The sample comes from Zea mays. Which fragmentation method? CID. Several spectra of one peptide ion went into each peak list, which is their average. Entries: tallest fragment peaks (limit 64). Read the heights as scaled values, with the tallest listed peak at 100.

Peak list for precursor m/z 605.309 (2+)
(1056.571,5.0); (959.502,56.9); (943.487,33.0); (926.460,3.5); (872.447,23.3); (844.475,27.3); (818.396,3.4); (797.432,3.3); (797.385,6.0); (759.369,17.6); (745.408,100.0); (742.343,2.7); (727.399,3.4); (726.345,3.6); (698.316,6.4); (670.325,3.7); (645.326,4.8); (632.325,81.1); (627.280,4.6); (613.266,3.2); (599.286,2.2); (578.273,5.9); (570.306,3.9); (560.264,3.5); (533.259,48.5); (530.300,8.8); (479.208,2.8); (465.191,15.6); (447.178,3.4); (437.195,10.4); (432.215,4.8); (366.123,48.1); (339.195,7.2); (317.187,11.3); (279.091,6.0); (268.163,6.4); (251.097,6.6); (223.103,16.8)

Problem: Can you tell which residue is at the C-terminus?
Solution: Residue: arginine (R).

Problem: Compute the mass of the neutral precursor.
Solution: 1208.603 Da, obtained as 2 × (m/z − 1.00728).

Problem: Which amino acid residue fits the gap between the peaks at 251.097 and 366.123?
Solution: Peak-to-peak difference 115.026; matches aspartate (D), residue mass 115.027.

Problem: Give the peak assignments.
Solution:
* 317.187 = y(3) +AAR
* 432.215 = y(4) +D
* 533.259 = y(5) +T
* 632.325 = y(6) +V
* 745.408 = y(7) +L
* 844.475 = y(8) +V
* 959.502 = y(9) +D
* 251.097 = b(2) +SY
* 366.123 = b(3) +D
* 465.191 = b(4) +V
* 578.273 = b(5) +L
* 727.399 = y(7)-H2O
* 447.178 = b(4)-H2O
* 560.264 = b(5)-H2O
* 223.103 = a(2)
* 437.195 = a(4)
* 279.091 = int YD

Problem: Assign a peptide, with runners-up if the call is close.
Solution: SYDVLVTDAAR
Conf.: almost certain, 99%

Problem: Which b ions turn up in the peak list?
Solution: b2, b3, b4 and b5.

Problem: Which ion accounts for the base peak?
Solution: The ion at m/z 745.408 is y(7), corresponding to the last 7 residues (LVTDAAR), charge 1+.